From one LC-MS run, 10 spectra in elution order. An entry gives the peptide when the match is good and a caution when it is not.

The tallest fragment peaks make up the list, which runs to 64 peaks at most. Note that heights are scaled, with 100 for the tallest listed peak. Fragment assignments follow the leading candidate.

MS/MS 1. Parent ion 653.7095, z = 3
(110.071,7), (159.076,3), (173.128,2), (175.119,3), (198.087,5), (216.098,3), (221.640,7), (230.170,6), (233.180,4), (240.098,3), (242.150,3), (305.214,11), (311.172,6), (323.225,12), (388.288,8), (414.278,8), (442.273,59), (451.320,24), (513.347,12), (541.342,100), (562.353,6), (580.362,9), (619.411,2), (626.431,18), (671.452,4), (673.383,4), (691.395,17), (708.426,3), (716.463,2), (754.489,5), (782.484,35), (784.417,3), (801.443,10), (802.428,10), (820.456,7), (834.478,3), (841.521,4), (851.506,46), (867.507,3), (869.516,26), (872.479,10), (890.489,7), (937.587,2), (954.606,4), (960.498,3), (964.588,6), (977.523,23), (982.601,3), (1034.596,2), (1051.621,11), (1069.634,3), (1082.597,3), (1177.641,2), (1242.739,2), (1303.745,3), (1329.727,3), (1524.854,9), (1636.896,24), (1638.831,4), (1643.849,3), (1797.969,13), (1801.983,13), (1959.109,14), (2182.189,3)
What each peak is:
  451.32 y1 +K[+304.2071]
  580.36 y2 +E
  691.40 y3 +Q[-17.0265]
  890.49 y5 +AQ
  977.52 y6 +S
  1177.64 y8 +SI
  442.27 b1 +[+304.2071]-H
  221.64 b1^2+
  541.34 b2 +V
  782.48 b4 +IQ
  869.52 b5 +S
  982.60 b6 +I
  1069.63 b7 +S
  562.35 y2-H2O
  673.38 y3-H2O
  801.44 y4-H2O
  802.43 y4-NH3
  872.48 y5-H2O
  960.50 y6-NH3
  851.51 b5-H2O
  964.59 b6-H2O
  1051.62 b7-H2O
  414.28 a1
  513.35 a2
  626.43 a3
  754.49 a4
  841.52 a5
  954.61 a6
  1959.11 precursor
  159.08 int SA
  198.09 int QS-H2O
  216.10 int QS
  240.10 int QQ[-17.0265]
  242.15 int IQ
  110.07 H immonium
  305.21 whole tag
Assignment: [+304.2071]-HVIQSISAQQ[-17.0265]EK[+304.2071]
Est. probability: 0.45
Could also be: [+304.2071]-HVIQSISAQ[-17.0265]QEK[+304.2071] - 0.30
Positional isomers that this scan does not fully resolve.

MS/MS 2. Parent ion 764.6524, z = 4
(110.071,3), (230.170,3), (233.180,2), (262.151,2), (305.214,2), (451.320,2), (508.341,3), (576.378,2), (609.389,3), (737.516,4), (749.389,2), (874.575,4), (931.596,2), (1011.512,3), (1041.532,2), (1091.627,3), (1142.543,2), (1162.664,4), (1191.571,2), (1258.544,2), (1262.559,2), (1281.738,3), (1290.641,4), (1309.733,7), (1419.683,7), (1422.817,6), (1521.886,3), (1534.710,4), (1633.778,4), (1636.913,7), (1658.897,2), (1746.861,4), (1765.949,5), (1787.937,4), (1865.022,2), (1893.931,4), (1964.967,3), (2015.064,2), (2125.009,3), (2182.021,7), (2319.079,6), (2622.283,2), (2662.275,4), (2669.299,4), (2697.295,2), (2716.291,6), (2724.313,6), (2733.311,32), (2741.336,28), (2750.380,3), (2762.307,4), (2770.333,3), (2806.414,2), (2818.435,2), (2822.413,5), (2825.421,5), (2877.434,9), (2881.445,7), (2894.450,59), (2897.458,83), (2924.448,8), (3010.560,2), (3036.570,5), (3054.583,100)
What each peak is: no ion series assigned
Assignment: none found

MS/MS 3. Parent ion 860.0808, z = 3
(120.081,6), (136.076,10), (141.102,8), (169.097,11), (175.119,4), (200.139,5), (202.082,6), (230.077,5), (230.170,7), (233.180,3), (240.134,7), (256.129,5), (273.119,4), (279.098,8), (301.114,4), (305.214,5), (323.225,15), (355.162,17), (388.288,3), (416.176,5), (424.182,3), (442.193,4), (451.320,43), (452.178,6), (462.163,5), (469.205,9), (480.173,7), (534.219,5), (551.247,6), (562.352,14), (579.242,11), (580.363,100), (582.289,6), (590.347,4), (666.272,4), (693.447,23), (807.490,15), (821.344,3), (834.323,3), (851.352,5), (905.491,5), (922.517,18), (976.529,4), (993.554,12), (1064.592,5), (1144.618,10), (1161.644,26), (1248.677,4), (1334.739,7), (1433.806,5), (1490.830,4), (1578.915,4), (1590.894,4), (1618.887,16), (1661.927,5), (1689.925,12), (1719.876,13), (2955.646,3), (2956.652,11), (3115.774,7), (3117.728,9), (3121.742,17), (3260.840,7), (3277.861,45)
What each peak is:
  451.32 y1 +K[+304.2071]
  580.36 y2 +E
  693.45 y3 +I
  807.49 y4 +N
  922.52 y5 +D
  993.55 y6 +A
  1064.59 y7 +A
  1161.64 y8 +P
  1248.68 y9 +S
  279.10 b2 +YD
  480.17 b4 +SN
  579.24 b5 +V
  666.27 b6 +S
  851.35 b8 +GQ
  562.35 y2-H2O
  905.49 y5-NH3
  976.53 y6-NH3
  1144.62 y8-NH3
  462.16 b4-H2O
  834.32 b8-NH3
  452.18 a4
  551.25 a5
  141.10 int PA-CO
  169.10 int PA
  202.08 int SN
  230.08 int DN
  240.13 int PAA
  256.13 int SPA
  273.12 int SGQ
  301.11 int ADN
  355.16 int PAAD
  416.18 int DSNV
  469.21 int PAADN
  582.29 int PAADNI
  120.08 F immonium
  136.08 Y immonium
  305.21 whole tag
Assignment: YDSNVSGQSSFGTSPAADNIEK[+304.2071]
Est. probability: 0.99
Molecular formula: C103[13C]7H169N27[15N]2O42
Mass error: +1.9 ppm
Source protein: OCIA domain-containing protein 1 (Ociad1, Q5XIG4)

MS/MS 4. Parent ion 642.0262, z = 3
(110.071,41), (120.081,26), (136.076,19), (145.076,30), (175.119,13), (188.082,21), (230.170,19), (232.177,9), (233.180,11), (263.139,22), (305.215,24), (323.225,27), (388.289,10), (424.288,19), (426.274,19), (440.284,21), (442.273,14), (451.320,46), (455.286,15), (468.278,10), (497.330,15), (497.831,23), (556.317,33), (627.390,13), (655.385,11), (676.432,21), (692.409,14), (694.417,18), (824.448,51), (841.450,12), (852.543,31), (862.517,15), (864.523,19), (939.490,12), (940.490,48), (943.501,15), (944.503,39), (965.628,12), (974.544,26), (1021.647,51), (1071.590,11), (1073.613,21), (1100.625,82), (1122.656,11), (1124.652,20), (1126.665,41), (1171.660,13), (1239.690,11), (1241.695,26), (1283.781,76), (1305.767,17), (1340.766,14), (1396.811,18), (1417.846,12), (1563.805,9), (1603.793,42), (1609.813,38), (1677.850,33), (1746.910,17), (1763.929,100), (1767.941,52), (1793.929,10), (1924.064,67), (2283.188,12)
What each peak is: no ion series assigned
Assignment: unidentified

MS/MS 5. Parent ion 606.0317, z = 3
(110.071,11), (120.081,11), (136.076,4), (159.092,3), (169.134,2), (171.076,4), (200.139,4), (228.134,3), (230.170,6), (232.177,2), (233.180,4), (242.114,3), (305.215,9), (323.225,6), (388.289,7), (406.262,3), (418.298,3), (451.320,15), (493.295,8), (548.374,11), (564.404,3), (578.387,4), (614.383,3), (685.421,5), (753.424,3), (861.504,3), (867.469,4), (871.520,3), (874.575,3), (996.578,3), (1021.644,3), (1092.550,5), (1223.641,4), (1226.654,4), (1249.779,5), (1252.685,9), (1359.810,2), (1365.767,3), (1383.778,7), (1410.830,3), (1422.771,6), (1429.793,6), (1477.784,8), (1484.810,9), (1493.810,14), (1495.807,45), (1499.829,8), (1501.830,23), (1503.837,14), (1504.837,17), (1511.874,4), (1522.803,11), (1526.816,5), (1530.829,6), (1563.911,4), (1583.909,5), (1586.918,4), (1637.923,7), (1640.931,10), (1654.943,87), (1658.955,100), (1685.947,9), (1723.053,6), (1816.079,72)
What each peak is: no ion series assigned
Assignment: not identified

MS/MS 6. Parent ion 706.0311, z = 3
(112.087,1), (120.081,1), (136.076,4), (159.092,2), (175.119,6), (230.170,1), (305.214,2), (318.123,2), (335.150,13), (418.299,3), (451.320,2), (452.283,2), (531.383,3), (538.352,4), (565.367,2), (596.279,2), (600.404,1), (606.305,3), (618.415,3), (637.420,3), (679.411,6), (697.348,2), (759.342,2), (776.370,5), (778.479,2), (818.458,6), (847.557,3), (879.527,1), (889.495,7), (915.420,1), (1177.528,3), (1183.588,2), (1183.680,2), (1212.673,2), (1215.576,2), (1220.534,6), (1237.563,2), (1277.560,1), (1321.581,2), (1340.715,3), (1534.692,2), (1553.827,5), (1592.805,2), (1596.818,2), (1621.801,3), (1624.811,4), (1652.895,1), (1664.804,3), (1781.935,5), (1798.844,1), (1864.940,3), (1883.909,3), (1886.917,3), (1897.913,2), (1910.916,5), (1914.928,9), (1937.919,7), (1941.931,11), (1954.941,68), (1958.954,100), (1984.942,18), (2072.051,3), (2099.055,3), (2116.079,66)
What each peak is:
  175.12 y1 +R
  335.15 y2 +C[+57.0215]
  776.37 y6
  1237.56 y10
  1664.80 y14
  452.28 b1 +[+304.2071]-F
  565.37 b2 +L
  679.41 b3 +N
  778.48 b4 +V
  879.53 b5 +T
  1340.72 b9
  1553.83 b11 +VN
  1652.90 b12 +V
  1781.94 b13 +E
  318.12 y2-NH3
  759.34 y6-NH3
  1220.53 y10-NH3
  1321.58 y11-NH3
  1534.69 y13-NH3
  2116.08 precursor
  112.09 R-NH3 immonium
  120.08 F immonium
  305.21 whole tag
Assignment: [+304.2071]-FLNVTPNVEVNVEC[+57.0215]R with a sodium ion in place of a proton (+21.982 Da) (unlocalised)
Est. probability: 0.90
Source protein: Sodium/potassium-transporting ATPase subunit beta-2 (Atp1b2, P13638)

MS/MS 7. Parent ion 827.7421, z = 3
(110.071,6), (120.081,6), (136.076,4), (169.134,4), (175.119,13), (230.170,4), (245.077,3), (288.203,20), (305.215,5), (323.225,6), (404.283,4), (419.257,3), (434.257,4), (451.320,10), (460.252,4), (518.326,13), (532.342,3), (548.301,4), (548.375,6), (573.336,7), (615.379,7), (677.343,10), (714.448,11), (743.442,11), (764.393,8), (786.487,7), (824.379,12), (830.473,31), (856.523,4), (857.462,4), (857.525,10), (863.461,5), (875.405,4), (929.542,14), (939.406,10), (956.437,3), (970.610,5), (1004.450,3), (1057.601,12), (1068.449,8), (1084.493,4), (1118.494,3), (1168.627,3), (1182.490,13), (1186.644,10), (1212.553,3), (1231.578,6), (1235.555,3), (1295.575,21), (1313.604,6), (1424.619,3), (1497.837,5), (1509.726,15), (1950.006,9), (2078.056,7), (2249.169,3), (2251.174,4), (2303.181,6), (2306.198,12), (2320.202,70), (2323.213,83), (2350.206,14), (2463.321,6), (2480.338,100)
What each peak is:
  175.12 y1 +R
  288.20 y2 +L
  460.25 y4 +GN[+0.9840]
  573.34 y5 +I
  743.44 y7 +GI
  830.47 y8 +S
  929.54 y9 +V
  1057.60 y10 +Q
  1186.64 y11 +E
  434.26 b1 +[+304.2071]-E
  548.30 b2 +N
  677.34 b3 +E
  824.38 b4 +M[+15.9949]
  939.41 b5 +D
  1068.45 b6 +E
  1182.49 b7 +N
  1295.58 b8 +L
  1424.62 b9 +E
  1168.63 y11-H2O
  875.41 b5-CH4SO
  1004.45 b6-CH4SO
  1118.49 b7-CH4SO
  1231.58 b8-CH4SO
  305.22 whole tag
Assignment: [+304.2071]-ENEM[+15.9949]DENLEQVSGIIGN[+0.9840]LR
Est. probability: 0.98
Molecular formula: C96[13C]7H170N26[15N]2O40S
Mass error: +0.8 ppm
Source protein: Synaptosomal-associated protein 25 (Snap25, P60881)

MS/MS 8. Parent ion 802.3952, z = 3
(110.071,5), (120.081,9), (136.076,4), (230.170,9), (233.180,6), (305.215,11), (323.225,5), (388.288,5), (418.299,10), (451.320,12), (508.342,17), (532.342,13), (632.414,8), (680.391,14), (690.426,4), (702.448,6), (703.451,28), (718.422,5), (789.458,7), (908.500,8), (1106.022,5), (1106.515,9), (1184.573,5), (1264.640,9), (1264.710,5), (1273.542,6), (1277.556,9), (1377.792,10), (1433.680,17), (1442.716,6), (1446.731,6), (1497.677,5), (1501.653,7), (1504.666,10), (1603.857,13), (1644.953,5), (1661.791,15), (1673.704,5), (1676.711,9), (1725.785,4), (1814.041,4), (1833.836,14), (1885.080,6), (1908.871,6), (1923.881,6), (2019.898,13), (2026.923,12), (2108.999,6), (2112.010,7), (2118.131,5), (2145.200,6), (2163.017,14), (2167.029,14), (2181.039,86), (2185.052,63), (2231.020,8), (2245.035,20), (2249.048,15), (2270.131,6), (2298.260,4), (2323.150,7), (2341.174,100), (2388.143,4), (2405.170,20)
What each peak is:
  451.32 y1 +K[+304.2071]
  508.34 y2 +G
  680.39 y4 +GD
  908.50 y6 +LD
  418.30 b1 +[+304.2071]-L
  532.34 b2 +N
  718.42 b3 +W
  789.46 b4 +A
  1497.68 b9
  1725.79 b11 +LD
  1923.88 y14-CH4SO
  1433.68 b9-CH4SO
  1661.79 b11-CH4SO
  1833.84 b13-CH4SO
  690.43 a3
  2405.17 precursor
  120.08 F immonium
  136.08 Y immonium
  305.22 whole tag
Assignment: [+304.2071]-LNWAFNM[+15.9949]YDLDGDGK[+304.2071] and a sodium ion in place of a proton (+21.982 Da), position not fixed by the fragments
Est. probability: 0.40

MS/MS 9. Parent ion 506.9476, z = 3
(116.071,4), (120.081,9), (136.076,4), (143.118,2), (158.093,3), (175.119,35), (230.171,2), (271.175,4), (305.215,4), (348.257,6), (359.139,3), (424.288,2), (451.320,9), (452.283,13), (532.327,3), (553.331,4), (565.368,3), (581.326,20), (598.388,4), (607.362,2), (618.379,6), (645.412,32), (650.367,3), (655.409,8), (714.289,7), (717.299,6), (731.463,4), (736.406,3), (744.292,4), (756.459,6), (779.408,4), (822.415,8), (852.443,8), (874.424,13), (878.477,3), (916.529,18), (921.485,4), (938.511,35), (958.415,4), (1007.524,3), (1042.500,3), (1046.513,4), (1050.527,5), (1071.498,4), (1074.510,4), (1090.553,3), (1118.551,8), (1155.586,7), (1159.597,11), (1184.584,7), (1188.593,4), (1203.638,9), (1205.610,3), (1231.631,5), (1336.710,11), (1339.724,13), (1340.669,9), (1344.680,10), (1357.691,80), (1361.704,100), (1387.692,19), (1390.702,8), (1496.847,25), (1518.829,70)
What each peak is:
  175.12 y1 +R
  532.33 y4 +MLI
  645.41 y5 +I
  938.51 y8 +VGD[+21.9819]
  452.28 b1 +[+304.2071]-F
  581.33 b2 +E
  874.42 b5 +VGD[+21.9819]
  1118.55 b7 +IM
  1231.63 b8 +L
  158.09 y1-NH3
  271.18 y2-NH3
  822.42 y7-NH3
  921.49 y8-NH3
  1050.53 y9-NH3
  424.29 a1
  553.33 a2
  1090.55 a7
  1203.64 a8
  1518.83 precursor
  120.08 F immonium
  305.22 whole tag
Assignment: [+304.2071]-FEVGDIMLIR and a sodium ion in place of a proton (+21.982 Da), position not fixed by the fragments
Est. probability: 0.90
Source protein: Purine nucleoside phosphorylase (Pnp, P85973)

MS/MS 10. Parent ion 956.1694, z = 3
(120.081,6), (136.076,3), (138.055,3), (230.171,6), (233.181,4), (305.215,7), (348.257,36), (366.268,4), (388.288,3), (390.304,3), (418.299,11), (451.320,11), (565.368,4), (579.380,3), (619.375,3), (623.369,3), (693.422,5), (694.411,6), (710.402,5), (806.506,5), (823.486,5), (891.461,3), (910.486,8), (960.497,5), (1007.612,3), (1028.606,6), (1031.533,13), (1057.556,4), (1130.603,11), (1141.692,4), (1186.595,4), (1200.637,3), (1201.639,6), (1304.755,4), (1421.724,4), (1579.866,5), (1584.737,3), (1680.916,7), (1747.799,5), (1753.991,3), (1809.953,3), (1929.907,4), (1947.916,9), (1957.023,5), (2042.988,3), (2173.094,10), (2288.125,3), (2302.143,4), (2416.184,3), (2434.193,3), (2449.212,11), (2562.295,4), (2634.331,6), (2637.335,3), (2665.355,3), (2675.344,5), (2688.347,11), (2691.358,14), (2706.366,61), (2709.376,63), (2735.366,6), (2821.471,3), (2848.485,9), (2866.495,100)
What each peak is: no ion series assigned
Assignment: unidentified

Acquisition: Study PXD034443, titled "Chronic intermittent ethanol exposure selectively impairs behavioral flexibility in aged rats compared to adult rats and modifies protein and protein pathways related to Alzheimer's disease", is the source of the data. organism=Rattus norvegicus. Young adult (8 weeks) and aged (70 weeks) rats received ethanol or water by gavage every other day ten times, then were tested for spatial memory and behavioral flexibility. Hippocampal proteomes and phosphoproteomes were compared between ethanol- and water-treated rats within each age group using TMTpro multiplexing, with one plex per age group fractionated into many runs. Sample conditions: material: hippocampus; time: aged (70 weeks old at start); tmt mix: ethanol gavage and water gavage rats; fraction: 8. Enzyme: trypsin. Mass spectrometer used: Q Exactive HF.